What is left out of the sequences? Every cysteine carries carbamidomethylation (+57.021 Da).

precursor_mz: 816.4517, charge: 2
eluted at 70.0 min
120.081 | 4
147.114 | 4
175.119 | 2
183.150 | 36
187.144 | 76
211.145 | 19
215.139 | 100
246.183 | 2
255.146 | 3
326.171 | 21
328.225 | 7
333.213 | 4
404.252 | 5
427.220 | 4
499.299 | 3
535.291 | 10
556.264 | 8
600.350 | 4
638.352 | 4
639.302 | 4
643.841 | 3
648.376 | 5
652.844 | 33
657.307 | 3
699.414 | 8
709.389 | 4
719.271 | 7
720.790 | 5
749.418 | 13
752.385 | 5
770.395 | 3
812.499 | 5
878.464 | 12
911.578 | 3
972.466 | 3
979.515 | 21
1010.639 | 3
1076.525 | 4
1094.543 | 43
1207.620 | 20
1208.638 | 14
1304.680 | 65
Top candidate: TLLPLDTETIMASVK (firm)
Modified residues: none | Elemental formula: C72H126N16O24S | Matched intensity: 87% | Bond coverage: 13 of 14 | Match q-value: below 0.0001 | Protein: 3-methyl-2-oxobutanoate dehydrogenase (2-methylpropanoyl-transferring) (BruAb2_0699, Q577S8) | Measured neutral mass: 1630.889 Da | Stretches of unproven order: T1-L2
Ions assigned: 147.114 = y1 +K; 246.183 = y2 +V; 333.213 = y3 +S; 404.252 = y4 +A; 535.291 = y5 +M; 648.376 = y6 +I; 749.418 = y7 +T; 878.464 = y8 +E; 979.515 = y9 +T; 1094.543 = y10 +D; 1207.620 = y11 +L; 1304.680 = y12 +P; 652.844 = y12(2+); 709.389 = y13(2+) +L; 215.139 = b2 +TL; 328.225 = b3 +L; 1076.525 = y10-18; 643.841 = y12-18(2+); 187.144 = a2; 183.150 = internal LP-28; 211.145 = internal LP; 326.171 = internal PLD; 427.220 = internal PLDT; 556.264 = internal PLDTE; 657.307 = internal PLDTET

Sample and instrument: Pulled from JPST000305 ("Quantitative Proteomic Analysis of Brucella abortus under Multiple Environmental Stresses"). Origin (species): Brucella abortus. Sample conditions: strain: 104-M; material: cells. The peptides result from digestion with trypsin. What were the spectra measured on? Q Exactive.